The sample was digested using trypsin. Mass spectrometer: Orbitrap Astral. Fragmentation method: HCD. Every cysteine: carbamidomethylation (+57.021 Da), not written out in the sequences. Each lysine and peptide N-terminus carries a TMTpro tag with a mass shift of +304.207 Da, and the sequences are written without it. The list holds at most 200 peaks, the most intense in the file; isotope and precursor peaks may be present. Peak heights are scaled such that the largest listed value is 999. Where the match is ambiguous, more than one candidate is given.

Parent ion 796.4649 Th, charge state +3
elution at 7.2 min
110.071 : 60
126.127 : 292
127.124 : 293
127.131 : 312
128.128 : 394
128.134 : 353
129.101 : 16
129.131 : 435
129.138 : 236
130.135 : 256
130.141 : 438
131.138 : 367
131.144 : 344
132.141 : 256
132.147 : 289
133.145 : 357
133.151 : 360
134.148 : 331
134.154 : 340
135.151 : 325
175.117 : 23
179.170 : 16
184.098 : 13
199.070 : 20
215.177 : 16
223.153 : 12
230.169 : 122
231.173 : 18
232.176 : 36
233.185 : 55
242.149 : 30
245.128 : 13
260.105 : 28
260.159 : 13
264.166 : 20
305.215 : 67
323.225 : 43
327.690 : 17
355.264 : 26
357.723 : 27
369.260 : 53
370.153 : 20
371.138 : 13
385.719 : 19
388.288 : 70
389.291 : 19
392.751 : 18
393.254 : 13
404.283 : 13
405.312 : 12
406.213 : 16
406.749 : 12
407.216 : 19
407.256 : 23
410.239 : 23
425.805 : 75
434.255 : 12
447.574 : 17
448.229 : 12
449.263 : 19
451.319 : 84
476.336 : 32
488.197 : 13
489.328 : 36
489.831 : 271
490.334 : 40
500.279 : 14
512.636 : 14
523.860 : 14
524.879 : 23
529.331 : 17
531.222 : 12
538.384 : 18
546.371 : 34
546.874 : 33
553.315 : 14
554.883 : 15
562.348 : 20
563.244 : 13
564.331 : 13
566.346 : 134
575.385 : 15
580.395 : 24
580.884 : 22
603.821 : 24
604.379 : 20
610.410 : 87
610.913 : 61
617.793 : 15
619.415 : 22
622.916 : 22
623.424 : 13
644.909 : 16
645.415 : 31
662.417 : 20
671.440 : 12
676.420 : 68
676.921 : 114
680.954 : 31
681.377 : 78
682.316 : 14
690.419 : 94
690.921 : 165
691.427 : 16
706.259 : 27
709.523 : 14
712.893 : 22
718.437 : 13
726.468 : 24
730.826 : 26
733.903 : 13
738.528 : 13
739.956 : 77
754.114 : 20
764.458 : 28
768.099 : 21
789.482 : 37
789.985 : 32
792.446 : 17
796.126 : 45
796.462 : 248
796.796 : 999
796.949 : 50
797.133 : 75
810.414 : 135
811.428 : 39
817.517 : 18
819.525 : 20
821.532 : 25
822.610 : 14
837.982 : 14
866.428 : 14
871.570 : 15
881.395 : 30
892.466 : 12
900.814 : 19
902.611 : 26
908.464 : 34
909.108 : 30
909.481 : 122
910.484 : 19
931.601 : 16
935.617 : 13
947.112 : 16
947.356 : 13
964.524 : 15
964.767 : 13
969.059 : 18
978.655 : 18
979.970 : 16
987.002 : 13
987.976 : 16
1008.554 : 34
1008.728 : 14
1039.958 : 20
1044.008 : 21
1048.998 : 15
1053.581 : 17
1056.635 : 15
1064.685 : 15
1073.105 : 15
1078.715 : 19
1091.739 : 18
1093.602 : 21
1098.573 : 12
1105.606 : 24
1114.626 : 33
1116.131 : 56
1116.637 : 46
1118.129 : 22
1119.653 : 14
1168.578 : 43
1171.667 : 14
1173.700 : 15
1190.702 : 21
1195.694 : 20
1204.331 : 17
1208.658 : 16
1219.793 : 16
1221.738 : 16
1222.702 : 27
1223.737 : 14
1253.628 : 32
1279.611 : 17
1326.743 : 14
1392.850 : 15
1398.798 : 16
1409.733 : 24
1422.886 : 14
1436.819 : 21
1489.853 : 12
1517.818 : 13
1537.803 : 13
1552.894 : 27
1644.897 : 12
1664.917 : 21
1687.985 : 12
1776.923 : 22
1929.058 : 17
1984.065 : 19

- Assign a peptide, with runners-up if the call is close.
  KLQIQCVVEDDK
Certainty: firm
Not ruled out: none in contention

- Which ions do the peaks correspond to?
  130.141: tag reporter, 129.131: tag reporter, 128.128: tag reporter, 131.138: tag reporter, 133.151: tag reporter, 133.145: tag reporter, 128.134: tag reporter, 131.144: tag reporter, 134.154: tag reporter, 134.148: tag reporter, 135.151: tag reporter, 127.131: tag reporter, 127.124: tag reporter, 126.127: tag reporter, 132.147: tag reporter, 489.831: b3++, 132.141: tag reporter, 130.135: tag reporter, 796.462: precursor+++, 129.138: tag reporter, 810.414: y4, 566.346: y2, 909.481: y5, 690.419: b6++, 610.410: b5++, 451.319: y1, 681.377: y3, 739.956: b7++, 425.805: b2++, 305.215: intact tag, 610.913: b5++ isotope, 369.260: b1++, 1168.578: y7, 490.334: b3++ isotope, 789.482: b8++, 546.371: b4++, 1008.554: y6, 546.874: b4++ isotope, 789.985: b8++ isotope, 1409.733: y9, 910.484: y5 isotope, 978.655: b3, 1091.739: b4, 1279.611: y8-NH3, 1219.793: b5, 709.523: a1, 822.610: a2, 1537.803: y10, 892.466: y5-NH3

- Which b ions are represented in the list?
  b1, b2, b3, b4, b5, b6, b7 and b8.